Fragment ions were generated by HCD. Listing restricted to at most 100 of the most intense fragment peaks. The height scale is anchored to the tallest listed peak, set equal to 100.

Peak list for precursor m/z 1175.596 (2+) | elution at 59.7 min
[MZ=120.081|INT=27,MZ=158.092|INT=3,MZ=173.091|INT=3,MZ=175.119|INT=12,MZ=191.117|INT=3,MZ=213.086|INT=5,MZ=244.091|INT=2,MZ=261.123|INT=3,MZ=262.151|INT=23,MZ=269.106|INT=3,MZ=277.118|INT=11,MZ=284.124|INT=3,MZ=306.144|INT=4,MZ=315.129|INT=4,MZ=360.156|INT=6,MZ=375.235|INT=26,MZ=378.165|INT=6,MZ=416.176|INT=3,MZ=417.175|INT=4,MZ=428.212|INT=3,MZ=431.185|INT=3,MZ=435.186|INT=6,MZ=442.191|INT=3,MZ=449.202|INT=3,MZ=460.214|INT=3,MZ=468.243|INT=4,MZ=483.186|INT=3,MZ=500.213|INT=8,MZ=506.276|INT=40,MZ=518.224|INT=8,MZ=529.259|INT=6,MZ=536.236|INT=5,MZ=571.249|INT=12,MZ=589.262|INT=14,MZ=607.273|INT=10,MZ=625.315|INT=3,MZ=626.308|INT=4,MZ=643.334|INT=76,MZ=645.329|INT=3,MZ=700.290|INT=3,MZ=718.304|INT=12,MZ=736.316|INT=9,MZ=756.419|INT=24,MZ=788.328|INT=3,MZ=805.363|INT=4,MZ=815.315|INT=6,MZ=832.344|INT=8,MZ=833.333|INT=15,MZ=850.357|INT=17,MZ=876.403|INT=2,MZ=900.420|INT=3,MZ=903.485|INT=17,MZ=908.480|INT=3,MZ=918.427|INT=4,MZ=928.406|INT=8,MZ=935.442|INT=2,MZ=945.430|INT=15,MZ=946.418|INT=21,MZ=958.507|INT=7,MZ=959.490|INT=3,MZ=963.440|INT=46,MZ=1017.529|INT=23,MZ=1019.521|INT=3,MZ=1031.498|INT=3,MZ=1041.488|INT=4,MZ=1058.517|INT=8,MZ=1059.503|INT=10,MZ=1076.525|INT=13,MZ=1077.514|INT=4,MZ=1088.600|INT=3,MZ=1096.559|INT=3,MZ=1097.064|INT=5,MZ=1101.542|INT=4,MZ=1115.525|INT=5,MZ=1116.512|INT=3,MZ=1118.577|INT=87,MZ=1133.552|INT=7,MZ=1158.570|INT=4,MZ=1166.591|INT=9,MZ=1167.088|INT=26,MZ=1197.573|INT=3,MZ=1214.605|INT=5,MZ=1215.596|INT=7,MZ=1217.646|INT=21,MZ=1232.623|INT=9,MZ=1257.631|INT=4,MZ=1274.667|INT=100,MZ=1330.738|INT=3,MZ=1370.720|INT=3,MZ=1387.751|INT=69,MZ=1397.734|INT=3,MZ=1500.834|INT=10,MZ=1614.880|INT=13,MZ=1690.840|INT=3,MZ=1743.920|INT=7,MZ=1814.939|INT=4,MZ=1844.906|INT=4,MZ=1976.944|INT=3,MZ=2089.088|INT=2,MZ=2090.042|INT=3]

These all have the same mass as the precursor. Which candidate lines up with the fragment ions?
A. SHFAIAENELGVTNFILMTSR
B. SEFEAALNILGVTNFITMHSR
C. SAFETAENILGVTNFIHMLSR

C

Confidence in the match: 0.99
Identified fragments: y(1) at 175.12; y(2) at 262.15; y(3) at 375.24; y(4) at 506.28; y(5) at 643.33; y(6) at 756.42; y(7) at 903.49; y(8) at 1017.53; y(9) at 1118.58; y(10) at 1217.65; y(11) at 1274.67; y(12) at 1387.75; y(13) at 1500.83; y(14) at 1614.88; y(15) at 1743.92; y(17)²⁺ at 958.51; y(19)²⁺ at 1096.56; b(3) at 306.14; b(4) at 435.19; b(5) at 536.24; b(6) at 607.27; b(7) at 736.32; b(8) at 850.36; b(9) at 963.44; b(10) at 1076.53; b(11) at 1133.55; b(12) at 1232.62; b(17) at 1844.91; y(1)-NH3 at 158.09; y(5)-NH3 at 626.31; y(9)-NH3 at 1101.54; y(11)-NH3 at 1257.63; y(12)-NH3 at 1370.72; b(4)-H2O at 417.18; b(5)-H2O at 518.22; b(6)-H2O at 589.26; b(7)-H2O at 718.30; b(8)-H2O at 832.34; b(8)-NH3 at 833.33; b(9)-H2O at 945.43; b(9)-NH3 at 946.42; b(10)-H2O at 1058.52; b(10)-NH3 at 1059.50; b(11)-NH3 at 1116.51; b(12)-H2O at 1214.61; b(12)-NH3 at 1215.60; b(16)-NH3 at 1690.84; a(9) at 935.44; precursor-H2O²⁺ at 1166.59; precursor-NH3²⁺ at 1167.09; int. TA at 173.09; int. EN at 244.09; int. HM at 269.11; int. FE at 277.12; int. AEN at 315.13; int. FET-H2O at 360.16; int. FET at 378.17; int. TAEN at 416.18; int. AENI at 428.21; int. AFET at 449.20; int. FIHM at 529.26; immonium F at 120.08; y(19)²⁺ 13C at 1097.06